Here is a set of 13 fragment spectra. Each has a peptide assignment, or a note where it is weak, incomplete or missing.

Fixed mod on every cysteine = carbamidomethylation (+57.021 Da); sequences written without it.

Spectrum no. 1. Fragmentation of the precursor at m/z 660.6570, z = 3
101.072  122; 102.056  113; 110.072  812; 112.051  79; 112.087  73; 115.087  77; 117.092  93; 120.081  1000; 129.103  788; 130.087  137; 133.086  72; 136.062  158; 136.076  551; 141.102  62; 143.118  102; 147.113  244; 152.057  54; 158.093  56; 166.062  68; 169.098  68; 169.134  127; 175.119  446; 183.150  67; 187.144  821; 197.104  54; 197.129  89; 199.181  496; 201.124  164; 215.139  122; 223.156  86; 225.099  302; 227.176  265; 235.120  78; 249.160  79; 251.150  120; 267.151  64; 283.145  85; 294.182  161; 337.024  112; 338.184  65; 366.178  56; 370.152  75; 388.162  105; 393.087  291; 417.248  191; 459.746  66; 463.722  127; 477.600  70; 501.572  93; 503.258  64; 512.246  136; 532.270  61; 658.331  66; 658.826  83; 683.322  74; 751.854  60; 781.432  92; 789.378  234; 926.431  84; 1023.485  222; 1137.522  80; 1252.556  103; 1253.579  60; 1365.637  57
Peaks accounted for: -
Best candidate: no reliable match

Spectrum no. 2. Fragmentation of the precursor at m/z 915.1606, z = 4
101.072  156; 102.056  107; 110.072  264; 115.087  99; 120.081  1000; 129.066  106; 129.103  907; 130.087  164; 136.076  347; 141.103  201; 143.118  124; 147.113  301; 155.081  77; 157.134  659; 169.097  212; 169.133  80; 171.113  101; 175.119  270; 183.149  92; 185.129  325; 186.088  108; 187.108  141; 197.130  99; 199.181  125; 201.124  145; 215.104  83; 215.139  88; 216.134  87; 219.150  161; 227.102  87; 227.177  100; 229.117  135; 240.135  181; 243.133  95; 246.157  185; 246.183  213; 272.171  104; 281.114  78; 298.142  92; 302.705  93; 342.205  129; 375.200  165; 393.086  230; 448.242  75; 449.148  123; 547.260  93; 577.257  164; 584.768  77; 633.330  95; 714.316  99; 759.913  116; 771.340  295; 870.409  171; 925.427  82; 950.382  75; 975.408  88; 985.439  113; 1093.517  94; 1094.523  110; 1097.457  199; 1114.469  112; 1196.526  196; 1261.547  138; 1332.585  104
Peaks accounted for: -
Best candidate: no confident match

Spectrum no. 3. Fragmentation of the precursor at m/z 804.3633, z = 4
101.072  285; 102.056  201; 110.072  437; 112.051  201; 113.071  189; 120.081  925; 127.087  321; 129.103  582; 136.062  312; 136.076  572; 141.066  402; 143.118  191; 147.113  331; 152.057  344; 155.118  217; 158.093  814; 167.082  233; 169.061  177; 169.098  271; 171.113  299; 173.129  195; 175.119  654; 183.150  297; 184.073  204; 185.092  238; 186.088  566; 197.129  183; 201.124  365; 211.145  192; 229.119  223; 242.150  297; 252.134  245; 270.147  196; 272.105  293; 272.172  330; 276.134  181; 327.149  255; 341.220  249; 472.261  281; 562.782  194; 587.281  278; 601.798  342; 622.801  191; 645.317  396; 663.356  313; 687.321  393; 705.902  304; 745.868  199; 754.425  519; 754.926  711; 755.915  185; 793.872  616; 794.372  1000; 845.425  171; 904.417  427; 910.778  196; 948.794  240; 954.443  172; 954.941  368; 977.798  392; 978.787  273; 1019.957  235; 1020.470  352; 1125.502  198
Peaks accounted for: 175.119 (y1) | 587.281 (y9++) | 622.801 (y10++) | 687.321 (y11++) | 186.088 (b2) | 1019.957 (y19-H3PO4++) | 169.061 (b2-NH3) | 1125.502 (b23-H2O++) | 158.093 (a2) | 101.072 (Imm-Q) | 102.056 (Imm-E)
Best candidate: NASGGPLIRPDVGPGS(+79.97)GNDEAPEQTEEERR, 40%; NAS(+79.97)GGPLIRPDVGPGSGNDEAPEQTEEERR, 15%

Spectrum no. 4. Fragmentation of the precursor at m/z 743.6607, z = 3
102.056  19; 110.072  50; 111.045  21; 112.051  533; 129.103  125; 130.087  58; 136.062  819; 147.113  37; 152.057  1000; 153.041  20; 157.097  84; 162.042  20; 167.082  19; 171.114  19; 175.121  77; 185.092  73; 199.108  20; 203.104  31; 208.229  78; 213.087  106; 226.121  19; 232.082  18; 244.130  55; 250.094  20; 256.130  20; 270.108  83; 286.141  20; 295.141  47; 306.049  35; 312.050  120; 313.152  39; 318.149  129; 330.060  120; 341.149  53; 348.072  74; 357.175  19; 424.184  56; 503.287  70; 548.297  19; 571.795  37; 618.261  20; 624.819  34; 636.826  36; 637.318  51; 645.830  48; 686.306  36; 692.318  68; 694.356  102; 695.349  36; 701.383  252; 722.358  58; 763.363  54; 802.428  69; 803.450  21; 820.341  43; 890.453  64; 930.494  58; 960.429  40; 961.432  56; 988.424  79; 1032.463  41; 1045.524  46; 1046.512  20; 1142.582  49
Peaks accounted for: -
Best candidate: unassigned

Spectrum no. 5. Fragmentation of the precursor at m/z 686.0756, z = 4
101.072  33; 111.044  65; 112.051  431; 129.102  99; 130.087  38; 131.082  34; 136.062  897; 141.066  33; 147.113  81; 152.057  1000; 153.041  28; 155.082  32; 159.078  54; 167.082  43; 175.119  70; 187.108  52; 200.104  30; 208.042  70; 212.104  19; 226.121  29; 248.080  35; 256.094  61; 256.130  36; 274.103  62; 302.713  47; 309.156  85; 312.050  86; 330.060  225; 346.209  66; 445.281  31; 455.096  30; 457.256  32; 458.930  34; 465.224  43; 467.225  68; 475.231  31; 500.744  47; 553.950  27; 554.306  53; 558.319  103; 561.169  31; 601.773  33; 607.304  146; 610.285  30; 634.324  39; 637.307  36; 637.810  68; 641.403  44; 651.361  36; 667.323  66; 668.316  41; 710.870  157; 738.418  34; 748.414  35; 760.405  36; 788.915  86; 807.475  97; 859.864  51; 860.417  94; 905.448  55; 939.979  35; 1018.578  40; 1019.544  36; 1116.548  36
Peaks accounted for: -
Best candidate: unidentified

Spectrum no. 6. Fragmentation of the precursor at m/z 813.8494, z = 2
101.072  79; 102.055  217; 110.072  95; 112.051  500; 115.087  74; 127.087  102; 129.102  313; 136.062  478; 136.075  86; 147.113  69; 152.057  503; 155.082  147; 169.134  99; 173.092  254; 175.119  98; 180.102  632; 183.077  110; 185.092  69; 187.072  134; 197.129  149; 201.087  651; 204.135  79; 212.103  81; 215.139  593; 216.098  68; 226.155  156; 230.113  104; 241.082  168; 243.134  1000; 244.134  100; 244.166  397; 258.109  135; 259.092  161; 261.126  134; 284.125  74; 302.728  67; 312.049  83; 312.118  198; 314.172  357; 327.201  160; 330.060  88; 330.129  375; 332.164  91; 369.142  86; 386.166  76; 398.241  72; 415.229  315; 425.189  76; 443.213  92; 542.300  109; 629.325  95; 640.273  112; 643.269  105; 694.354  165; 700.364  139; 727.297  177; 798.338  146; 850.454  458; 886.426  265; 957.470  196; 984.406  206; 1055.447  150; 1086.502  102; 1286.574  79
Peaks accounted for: 147.113 (y1) | 244.166 (y2) | 640.273 (y6) | 727.297 (y7) | 798.338 (y8) | 984.406 (y10) | 1055.447 (y11) | 243.134 (b2) | 314.172 (b3) | 443.213 (b4) | 129.102 (y1-H2O) | 226.155 (y2-H2O) | 327.201 (y3-H3PO4) | 398.241 (y4-H3PO4) | 542.300 (y6-H3PO4) | 629.325 (y7-H3PO4) | 700.364 (y8-H3PO4) | 886.426 (y10-H3PO4) | 957.470 (y11-H3PO4) | 1086.502 (y12-H3PO4) | 1286.574 (y14-H3PO4) | 215.139 (a2) | 216.098 (internal ASG) | 258.109 (internal EAG) | 312.118 (internal EAE-H2O) | 330.129 (internal EAE) | 102.055 (Imm-E)
Best candidate: LEAEEAGEASGSAT(+79.97)PK, 98%
Precursor mass error: +1.3 ppm

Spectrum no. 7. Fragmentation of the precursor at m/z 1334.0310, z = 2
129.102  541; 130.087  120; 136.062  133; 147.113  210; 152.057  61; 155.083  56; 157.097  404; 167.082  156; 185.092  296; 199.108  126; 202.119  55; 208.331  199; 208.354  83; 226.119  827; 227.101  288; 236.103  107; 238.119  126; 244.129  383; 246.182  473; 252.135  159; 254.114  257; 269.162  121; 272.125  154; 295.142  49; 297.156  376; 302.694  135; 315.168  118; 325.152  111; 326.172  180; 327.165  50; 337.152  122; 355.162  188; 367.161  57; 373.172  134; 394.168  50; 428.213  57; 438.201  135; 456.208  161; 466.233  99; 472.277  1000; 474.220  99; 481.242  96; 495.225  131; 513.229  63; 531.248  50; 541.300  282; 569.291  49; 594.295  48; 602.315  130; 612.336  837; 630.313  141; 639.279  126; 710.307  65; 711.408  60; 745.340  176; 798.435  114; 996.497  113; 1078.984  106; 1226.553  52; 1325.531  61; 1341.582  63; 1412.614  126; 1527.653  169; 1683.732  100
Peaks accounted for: 147.113 (y1) | 246.182 (y2) | 472.277 (y4) | 639.279 (y5) | 710.307 (y6) | 157.097 (b2) | 244.129 (b3) | 315.168 (b4) | 130.087 (y1-NH3) | 541.300 (y5-H3PO4) | 612.336 (y6-H3PO4) | 711.408 (y7-H3PO4) | 798.435 (y8-H3PO4) | 226.119 (b3-H2O) | 297.156 (b4-H2O) | 481.242 (b6-H2O) | 129.102 (a2) | 1325.531 (prec-NH3++) | 167.082 (internal PS-H2O) | 185.092 (internal PS) | 199.108 (internal PE-CO) | 227.101 (internal PE) | 254.114 (internal PSS-H2O) | 272.125 (internal PSS) | 326.172 (internal PEV) | 373.172 (internal PSST) | 474.220 (internal PSSTT)
Best candidate: GVSAPSSTTGVDADDDES(+79.97)SVAS(+79.97)PEVK, 25%; GVSAPS(+79.97)STTGVDADDDESSVAS(+79.97)PEVK, 20%; GVSAPSST(+79.97)TGVDADDDESSVAS(+79.97)PEVK, 15%; GVSAPSS(+79.97)TTGVDADDDESSVAS(+79.97)PEVK, 15%

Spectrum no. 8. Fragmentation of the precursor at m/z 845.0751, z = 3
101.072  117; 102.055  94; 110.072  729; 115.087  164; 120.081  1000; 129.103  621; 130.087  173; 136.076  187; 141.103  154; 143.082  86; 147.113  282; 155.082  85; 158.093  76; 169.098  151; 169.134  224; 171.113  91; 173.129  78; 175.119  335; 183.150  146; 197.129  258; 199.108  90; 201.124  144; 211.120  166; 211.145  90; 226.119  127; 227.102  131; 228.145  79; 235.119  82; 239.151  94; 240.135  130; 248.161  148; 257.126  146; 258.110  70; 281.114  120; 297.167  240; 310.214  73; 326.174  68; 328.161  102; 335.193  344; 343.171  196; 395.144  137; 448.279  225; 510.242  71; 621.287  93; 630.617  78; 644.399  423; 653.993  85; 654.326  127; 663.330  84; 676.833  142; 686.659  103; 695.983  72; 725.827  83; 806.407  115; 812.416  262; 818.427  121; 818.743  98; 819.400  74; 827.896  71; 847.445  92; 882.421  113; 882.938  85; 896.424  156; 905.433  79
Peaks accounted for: 147.113 (y1) | 248.161 (y2) | 335.193 (y3) | 448.279 (y4) | 644.399 (y6) | 228.145 (b2) | 395.144 (b3) | 510.242 (b8++) | 725.827 (b13++) | 129.103 (y1-H2O) | 130.087 (y1-NH3) | 211.120 (b2-NH3) | 297.167 (b3-H3PO4) | 676.833 (b13-H3PO4++) | 827.896 (b16-H3PO4++) | 896.424 (b17-H3PO4++) | 812.416 (prec-H3PO4+++) | 310.214 (internal PVI) | 102.055 (Imm-E) | 110.072 (Imm-H)
Best candidate: ARS(+79.97)PERLESTGADNSTHPVISTK, 90%
Precursor mass error: +2.6 ppm

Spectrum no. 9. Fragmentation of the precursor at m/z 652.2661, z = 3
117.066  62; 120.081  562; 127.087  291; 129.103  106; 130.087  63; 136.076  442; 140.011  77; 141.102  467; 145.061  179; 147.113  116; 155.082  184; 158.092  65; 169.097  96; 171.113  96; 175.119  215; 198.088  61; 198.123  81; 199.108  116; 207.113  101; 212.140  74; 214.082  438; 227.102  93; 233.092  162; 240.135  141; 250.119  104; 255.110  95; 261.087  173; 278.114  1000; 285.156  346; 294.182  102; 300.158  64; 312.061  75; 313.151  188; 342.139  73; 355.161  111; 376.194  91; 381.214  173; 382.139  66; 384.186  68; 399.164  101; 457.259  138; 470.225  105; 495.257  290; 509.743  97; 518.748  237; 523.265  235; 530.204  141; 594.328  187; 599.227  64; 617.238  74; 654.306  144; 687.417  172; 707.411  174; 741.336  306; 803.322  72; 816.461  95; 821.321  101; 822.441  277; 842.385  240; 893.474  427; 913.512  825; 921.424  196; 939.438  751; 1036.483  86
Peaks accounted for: 175.119 (y1) | 376.194 (y3) | 523.265 (y4) | 654.306 (y5) | 741.336 (y6) | 842.385 (y7) | 939.438 (y8) | 470.225 (y8++) | 1036.483 (y9) | 518.748 (y9++) | 145.061 (b2) | 312.061 (b3) | 158.092 (y1-NH3) | 921.424 (y8-H2O) | 509.743 (y9-H2O++) | 214.082 (b3-H3PO4) | 342.139 (b4-H3PO4) | 399.164 (b5-H3PO4) | 530.204 (b6-H3PO4) | 617.238 (b7-H3PO4) | 821.321 (b9-H3PO4) | 117.066 (a2) | 120.081 (Imm-F)
Best candidate: SGS(+79.97)QGMSFGPPTSMFNSR, 75%; S(+79.97)GSQGMSFGPPTSMFNSR, 15%; SGSQGMS(+79.97)FGPPTSMFNSR, 5%

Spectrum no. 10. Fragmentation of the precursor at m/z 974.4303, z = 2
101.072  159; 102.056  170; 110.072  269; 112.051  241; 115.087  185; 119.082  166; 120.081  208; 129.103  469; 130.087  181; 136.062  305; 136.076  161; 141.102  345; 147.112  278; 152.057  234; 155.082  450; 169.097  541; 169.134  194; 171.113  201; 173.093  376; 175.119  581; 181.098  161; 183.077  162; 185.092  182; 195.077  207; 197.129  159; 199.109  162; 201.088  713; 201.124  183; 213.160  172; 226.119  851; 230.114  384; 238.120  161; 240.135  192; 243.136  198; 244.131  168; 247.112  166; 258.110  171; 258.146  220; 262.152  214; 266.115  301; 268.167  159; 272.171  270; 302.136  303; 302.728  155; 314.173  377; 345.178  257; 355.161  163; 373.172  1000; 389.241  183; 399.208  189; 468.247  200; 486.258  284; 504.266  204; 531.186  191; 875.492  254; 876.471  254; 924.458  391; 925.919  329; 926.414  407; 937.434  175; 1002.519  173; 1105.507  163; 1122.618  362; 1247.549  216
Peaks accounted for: 147.112 (y1) | 389.241 (y3) | 504.266 (y4) | 173.093 (b2) | 244.131 (b3) | 373.172 (b4) | 486.258 (b5) | 129.103 (y1-H2O) | 130.087 (y1-NH3) | 258.146 (y2-H2O) | 937.434 (y8-H3PO4) | 155.082 (b2-H2O) | 226.119 (b3-H2O) | 355.161 (b4-H2O) | 468.247 (b5-H2O) | 345.178 (a4) | 258.110 (internal AAD) | 302.136 (internal TAE) | 314.173 (internal AEI) | 102.056 (Imm-E) | 136.076 (Imm-Y)
Best candidate: ATAEIVAADASS(+79.97)NYDLEK, 50%; ATAEIVAADAS(+79.97)SNYDLEK, 40%

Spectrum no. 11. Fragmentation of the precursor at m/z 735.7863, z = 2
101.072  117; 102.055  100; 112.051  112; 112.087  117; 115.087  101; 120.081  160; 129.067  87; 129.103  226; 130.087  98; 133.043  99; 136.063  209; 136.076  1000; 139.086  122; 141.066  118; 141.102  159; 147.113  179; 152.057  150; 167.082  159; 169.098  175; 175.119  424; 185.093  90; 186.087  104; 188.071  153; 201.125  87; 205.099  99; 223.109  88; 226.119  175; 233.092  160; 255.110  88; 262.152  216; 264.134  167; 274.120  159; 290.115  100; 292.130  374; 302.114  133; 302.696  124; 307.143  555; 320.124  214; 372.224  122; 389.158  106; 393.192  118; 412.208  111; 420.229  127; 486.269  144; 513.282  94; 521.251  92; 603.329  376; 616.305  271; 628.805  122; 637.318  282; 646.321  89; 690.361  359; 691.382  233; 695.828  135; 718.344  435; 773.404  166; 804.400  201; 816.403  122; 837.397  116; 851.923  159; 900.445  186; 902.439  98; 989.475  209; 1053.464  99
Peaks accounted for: 175.119 (y1) | 262.152 (y2) | 393.192 (y3) | 603.329 (y5) | 690.361 (y6) | 837.397 (y7) | 1053.464 (y9) | 902.439 (y8-CH4SO) | 989.475 (y9-CH4SO) | 320.124 (b3-H3PO4) | 102.055 (Imm-E) | 112.087 (Imm-R-NH3) | 136.076 (Imm-Y)
Best candidate: SS(+79.97)YSEM(+15.99)SPLMSR, 50%; S(+79.97)SYSEM(+15.99)SPLMSR, 35%; SSYS(+79.97)EM(+15.99)SPLMSR, 10%

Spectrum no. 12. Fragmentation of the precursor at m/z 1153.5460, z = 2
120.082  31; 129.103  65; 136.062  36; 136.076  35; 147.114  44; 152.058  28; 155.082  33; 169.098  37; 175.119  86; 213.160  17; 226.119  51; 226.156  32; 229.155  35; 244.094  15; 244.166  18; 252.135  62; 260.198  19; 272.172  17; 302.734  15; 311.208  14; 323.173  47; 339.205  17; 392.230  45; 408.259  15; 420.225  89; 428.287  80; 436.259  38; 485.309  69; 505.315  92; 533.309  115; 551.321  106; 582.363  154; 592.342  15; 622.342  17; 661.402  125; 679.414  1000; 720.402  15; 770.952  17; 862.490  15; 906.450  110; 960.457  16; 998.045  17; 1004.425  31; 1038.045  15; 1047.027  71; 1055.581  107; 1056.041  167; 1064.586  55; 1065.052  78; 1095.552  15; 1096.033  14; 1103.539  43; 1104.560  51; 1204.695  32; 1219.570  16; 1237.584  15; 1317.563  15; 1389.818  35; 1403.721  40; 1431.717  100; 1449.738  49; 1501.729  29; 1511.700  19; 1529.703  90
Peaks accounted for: 147.114 (y1) | 260.198 (y2) | 428.287 (y4) | 485.309 (y5) | 582.363 (y6) | 679.414 (y7) | 1204.695 (y12) | 1096.033 (y21++) | 244.094 (b3) | 129.103 (y1-H2O) | 770.952 (y15-H3PO4++) | 1004.425 (b10-H3PO4) | 1529.703 (b15-H3PO4) | 1104.560 (prec-H3PO4++) | 155.082 (internal PG) | 169.098 (internal PA) | 213.160 (internal LV) | 226.119 (internal GPA) | 252.135 (internal PPG) | 323.173 (internal PGPA) | 339.205 (internal GPAL) | 420.225 (internal PPGPA) | 436.259 (internal PGPAL) | 533.309 (internal PPGPAL)
Best candidate: DAGS(+79.97)GSLPRT(+79.97)PTDLVPPGPALK, 60%; DAGSGS(+79.97)LPRT(+79.97)PTDLVPPGPALK, 35%

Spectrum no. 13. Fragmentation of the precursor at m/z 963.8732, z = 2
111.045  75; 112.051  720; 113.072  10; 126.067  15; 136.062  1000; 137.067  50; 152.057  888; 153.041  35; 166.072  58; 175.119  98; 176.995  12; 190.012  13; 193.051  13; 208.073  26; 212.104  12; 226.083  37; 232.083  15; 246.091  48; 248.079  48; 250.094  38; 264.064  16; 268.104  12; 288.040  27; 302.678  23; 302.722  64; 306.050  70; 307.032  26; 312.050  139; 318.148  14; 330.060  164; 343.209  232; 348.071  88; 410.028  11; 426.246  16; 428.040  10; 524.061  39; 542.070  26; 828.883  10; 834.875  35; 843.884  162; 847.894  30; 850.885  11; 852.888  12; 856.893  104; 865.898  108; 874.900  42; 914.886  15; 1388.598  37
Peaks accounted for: 175.119 (y1) | 343.209 (y3) | 246.091 (b3) | 426.246 (y4-H3PO4) | 914.886 (prec-H3PO4++)
Best candidate: GMGAT(+79.97)SASSDGSGRTT(+79.97)PAR, 15%; GMGATS(+79.97)ASSDGSGRTT(+79.97)PAR, 15%; GMGATSASS(+79.97)DGSGRTT(+79.97)PAR, 10%; GMGATSAS(+79.97)SDGSGRTT(+79.97)PAR, 5%

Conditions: The biological source of the sample is Neurospora crassa. Peptides were produced with trypsin as the protease. Mass spectrometer used: Q Exactive.